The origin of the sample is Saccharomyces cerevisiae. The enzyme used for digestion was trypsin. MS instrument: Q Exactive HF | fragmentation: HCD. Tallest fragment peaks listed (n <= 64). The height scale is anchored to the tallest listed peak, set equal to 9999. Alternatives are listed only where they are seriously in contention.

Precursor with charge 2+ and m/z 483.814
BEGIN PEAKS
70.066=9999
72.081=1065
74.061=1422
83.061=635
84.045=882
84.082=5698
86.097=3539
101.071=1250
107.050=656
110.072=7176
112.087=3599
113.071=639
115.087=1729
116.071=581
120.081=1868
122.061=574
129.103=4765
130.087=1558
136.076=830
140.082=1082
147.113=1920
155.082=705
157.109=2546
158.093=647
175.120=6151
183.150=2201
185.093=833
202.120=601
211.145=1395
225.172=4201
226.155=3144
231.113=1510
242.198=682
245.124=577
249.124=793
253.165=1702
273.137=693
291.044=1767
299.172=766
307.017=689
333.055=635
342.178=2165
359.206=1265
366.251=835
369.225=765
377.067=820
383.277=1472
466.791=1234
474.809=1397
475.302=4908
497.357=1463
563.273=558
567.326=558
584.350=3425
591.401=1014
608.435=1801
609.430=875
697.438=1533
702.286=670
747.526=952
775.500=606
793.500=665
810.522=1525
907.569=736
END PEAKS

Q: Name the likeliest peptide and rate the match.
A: RILPKPSR (very strong, 99%)

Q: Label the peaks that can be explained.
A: 70.07 [Imm-P] | 84.08 [Imm-K-17] | 86.10 [Imm-L/I] | 112.09 [Imm-R-17] | 157.11 [y1-18] | 158.09 [y1-17] | 175.12 [y1] | 242.20 [a2] | 245.12 [y2-17] | 253.17 [b2-17] | 342.18 [y3-17] | 359.21 [y3] | 366.25 [b3-17] | 383.28 [b3] | 474.81 [parent-18^2] | 475.30 [parent-17^2] | 567.33 [y5-17] | 584.35 [y5] | 591.40 [b5-17] | 608.44 [b5] | 697.44 [y6] | 793.50 [y7-17] | 810.52 [y7]

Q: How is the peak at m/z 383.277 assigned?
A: m/z 383.277 is assigned as b3, that is, the first 3 residues (RIL), charge 1+.

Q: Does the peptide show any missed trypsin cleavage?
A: 1 left uncut: after R1.